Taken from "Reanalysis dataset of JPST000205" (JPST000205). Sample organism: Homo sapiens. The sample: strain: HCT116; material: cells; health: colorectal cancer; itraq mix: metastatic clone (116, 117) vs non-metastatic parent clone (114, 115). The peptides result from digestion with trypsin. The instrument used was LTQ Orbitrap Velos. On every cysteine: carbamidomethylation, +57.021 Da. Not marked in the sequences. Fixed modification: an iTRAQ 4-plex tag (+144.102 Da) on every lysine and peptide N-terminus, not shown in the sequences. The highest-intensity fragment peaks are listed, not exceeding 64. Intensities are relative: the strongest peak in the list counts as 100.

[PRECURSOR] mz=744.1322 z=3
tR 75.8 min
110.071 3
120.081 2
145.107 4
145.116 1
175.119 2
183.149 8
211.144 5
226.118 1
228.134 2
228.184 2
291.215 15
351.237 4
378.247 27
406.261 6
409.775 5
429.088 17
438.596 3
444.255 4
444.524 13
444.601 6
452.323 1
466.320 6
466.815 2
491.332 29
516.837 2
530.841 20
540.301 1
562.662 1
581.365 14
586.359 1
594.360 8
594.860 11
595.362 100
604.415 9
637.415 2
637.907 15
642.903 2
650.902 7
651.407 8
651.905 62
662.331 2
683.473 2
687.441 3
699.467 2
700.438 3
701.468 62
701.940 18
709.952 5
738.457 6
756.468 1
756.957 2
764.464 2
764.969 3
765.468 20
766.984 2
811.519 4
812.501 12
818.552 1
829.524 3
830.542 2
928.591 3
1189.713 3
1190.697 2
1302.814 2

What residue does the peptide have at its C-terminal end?
Lysine, i.e. K.

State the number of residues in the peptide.
14 residues in total.

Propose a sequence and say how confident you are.
KKELEEIVQPIISK, 0.99

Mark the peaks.
b6++ at 595.362 | y5 at 701.468 | b7++ at 651.905 | y3 at 491.332 | y2 at 378.247 | b9++ at 765.468 | b5++ at 530.841 | y1 at 291.215 | y6-NH3 at 812.501 | y4 at 604.415 | int. PI-CO at 183.149 | y6-H2O++ at 406.261 | b4++ at 466.320 | parent-NH3+++ at 738.457 | b3++ at 409.775 | int. PI at 211.144 | y6-H2O at 811.519 | y5++ at 351.237 | y7 at 928.591 | b6 at 1189.713 | y6 at 829.524 | b7-H2O++ at 642.903 | b9-NH3++ at 756.957 | int. VQ at 228.134 | int. QP at 226.118 | b6-H2O++ at 586.359 | b9-H2O++ at 756.468 | b3 at 818.552

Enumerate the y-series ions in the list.
y1, y2, y3, y4, y5, y6 and y7.

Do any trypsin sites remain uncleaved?
2 altogether: after K1 and K2.